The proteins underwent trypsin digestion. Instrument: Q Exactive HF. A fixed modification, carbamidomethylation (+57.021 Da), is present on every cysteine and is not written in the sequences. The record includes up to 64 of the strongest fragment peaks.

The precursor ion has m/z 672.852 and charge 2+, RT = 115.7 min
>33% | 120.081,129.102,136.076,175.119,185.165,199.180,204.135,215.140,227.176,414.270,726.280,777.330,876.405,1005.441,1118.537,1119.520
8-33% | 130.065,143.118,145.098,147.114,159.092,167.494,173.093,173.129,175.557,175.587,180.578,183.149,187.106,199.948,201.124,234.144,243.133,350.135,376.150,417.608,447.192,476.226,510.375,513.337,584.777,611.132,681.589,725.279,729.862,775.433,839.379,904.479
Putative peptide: LLIEVWDWDR (probable, 95%)
Monoisotopic mass: 1343.6874 Da
Bonds covered: 6 of 9
Neutral mass: 1343.689 Da
Fragment annotation: [(159.09, "W immonium"), (175.12, "y1"), (199.18, "a2"), (227.18, "b2"), (476.23, "y3"), (777.33, "y5"), (876.41, "y6"), (1005.44, "y7"), (1118.54, "y8")]